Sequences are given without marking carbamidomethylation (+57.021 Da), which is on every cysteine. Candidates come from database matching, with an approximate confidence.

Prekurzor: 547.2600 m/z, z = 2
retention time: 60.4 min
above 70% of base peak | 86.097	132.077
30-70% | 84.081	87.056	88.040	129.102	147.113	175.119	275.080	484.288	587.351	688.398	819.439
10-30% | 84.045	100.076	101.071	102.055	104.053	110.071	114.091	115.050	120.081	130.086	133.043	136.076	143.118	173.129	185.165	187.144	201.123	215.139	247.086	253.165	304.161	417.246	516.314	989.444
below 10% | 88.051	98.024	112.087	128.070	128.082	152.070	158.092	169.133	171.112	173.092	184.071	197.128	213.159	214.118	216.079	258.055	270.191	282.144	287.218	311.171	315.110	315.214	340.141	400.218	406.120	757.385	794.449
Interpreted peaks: 175.119 is y1 | 304.161 is y2 | 417.246 is y3 | 516.314 is y4 | 587.351 is y5 | 688.398 is y6 | 819.439 is y7 | 275.080 is b2 | 406.120 is b3 | 158.092 is y1-NH3 | 400.218 is y3-NH3 | 258.055 is b2-NH3 | 87.056 is a1 | 247.086 is a2 | 143.118 is internal AV-CO | 171.112 is internal AV | 173.092 is internal TA | 185.165 is internal VL-CO | 213.159 is internal VL | 84.045 is imm E-H2O | 86.097 is imm L/I | 102.055 is imm E | 104.053 is imm M | 112.087 is imm R-NH3 | 133.043 is imm C(cam)
Putative IDs:
1. NCMTAVLER (confidence 0.99)
Theoretical neutral mass: 1092.5056 Da
Share of listed intensity explained: 49%
Cleavages seen: 7 of 8
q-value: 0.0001
Order taken from the database: N1-C2

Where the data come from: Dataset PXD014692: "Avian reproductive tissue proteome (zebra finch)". Source species: Taeniopygia guttata. Sample conditions: run type: fraction series; extract: RIPA buffer protein extract, SDS-PAGE in-gel tryptic digest. Proteolytic enzyme: trypsin. Instrument: Q Exactive; fragmentation: HCD.